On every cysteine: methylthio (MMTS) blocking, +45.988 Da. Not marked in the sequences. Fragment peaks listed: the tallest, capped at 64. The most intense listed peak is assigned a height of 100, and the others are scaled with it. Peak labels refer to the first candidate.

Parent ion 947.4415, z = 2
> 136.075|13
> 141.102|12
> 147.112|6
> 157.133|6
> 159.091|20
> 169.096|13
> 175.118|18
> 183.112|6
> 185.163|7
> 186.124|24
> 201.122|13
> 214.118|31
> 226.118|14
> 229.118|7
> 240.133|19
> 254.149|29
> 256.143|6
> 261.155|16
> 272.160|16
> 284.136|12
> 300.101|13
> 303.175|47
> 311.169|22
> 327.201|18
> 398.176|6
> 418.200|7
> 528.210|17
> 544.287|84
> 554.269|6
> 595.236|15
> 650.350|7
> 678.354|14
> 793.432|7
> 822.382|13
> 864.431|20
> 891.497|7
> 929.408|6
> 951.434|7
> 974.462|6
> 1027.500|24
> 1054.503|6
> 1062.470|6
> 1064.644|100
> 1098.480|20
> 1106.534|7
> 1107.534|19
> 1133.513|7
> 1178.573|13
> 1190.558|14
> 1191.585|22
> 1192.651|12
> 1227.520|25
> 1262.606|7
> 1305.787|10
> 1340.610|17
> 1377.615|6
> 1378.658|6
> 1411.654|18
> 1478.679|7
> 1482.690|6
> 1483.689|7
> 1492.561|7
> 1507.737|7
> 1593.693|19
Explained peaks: 147.112 y1 +K, 261.155 y2 +N, 544.287 y4 +PW, 822.382 y6 +YD, 951.434 y7 +E, 1098.480 y8 +F, 1227.520 y9 +E, 1340.610 y10 +I, 1411.654 y11 +A, 1482.690 y12 +A, 554.269 b6, 1054.503 b10-H2O, 214.118 int(AAA), 226.118 int(GPA), 240.133 int(PAA), 311.169 int(PAAA), 327.201 int(AAAI), 136.075 imm Y, 159.091 imm W, 1483.689 y12 isotope
Putative IDs:
#1 WGPAAAIEFEYDPWNK, probability 99%
Modified residues: none
Theoretical neutral mass: 1892.8733 Da
Precursor mass error: -2.6 ppm
Explained intensity: 37%
Bonds covered: 10 of 15
Taxon: Saccharomyces cerevisiae
Neutral mass: 1892.868 Da
Order taken from the database: W1-A4, Y11-D12, P13-W14

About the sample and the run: The sample was sourced from Saccharomyces cerevisiae. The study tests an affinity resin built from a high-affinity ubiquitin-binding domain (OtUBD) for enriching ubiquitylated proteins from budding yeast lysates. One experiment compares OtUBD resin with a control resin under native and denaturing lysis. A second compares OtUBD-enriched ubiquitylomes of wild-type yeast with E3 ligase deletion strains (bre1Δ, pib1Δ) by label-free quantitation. Conditions of this sample: material: whole cell lysate, affinity pulldown eluate; medium: YPD; time: mid-exponential phase. Proteins were digested with trypsin. MS/MS acquired on Q Exactive.